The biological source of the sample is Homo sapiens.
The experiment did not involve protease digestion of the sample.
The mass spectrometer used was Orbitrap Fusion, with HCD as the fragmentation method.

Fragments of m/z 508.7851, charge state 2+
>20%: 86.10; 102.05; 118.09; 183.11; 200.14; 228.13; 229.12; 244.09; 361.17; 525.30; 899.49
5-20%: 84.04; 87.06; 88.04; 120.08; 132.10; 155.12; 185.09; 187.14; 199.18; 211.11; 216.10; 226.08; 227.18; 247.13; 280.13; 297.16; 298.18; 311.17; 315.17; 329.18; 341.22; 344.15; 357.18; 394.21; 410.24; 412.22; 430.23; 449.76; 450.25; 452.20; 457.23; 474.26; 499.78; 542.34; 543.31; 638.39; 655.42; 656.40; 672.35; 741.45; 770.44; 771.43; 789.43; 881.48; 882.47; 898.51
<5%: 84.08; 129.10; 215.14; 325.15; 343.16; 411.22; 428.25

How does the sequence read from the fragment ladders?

The precursor is at m/z 508.7851, its charge is 2+, and its neutral mass is 1015.556 Da.

y fragments, read from the C-terminus, starting with one water and one proton (19.018):
y1 118.09: +99.07 = V
y2 247.13: +129.04 = E
y3 361.17: +114.04 = N
y4 474.26: +113.09 = L/I
y? 789.43: +315.17 = an unread stretch
Last y ion to whole peptide (MH+): 227.13 = a gap that fits A + R, or L/I + N, or Q + V (order open)

Beginning at a proton (1.007), read the b ions from the N-terminus:
b2 228.13: +227.12 = a gap that fits A + R, or L/I + N, or Q + V (order open)
b3 329.18: +101.05 = T
b4 430.23: +101.05 = T
b5 543.31: +113.08 = L/I
b6 656.40: +113.09 = L/I
b7 770.44: +114.04 = N
b8 899.49: +129.05 = E
Whole peptide (MH+, less water) minus the last b ion: 99.06 = V

What the steps support is (227.12 Da)TTLLNEV; they leave the rest open. Mass does not tell L from I, so L stands for either.

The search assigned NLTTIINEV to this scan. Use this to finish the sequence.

The gap of 227.12 is NL, calculated 227.127.
Its calculated mass is 1015.555 Da, and the precursor gives 1015.556.

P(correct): 0.99
Annotation:
  84.04 immonium E-H2O
  86.10 immonium L/I
  87.06 a1
  102.05 immonium E
  118.09 y1
  187.14 int LT-CO
  199.18 int II-CO
  200.14 a2
  211.11 b2-NH3
  215.14 int LT
  216.10 int NE-CO
  226.08 int NE-H2O
  227.18 int II
  228.13 b2
  229.12 y2-H2O
  244.09 int NE
  247.13 y2
  311.17 b3-H2O
  329.18 b3
  341.22 int IIN
  343.16 y3-H2O
  344.15 y3-NH3
  357.18 int INE
  361.17 y3
  412.22 b4-H2O
  430.23 b4
  457.23 y4-NH3
  474.26 y4
  499.78 parent-H2O²⁺
  525.30 b5-H2O
  543.31 b5
  638.39 b6-H2O
  656.40 b6
  770.44 b7
  789.43 y7
  881.48 b8-H2O
  899.49 b8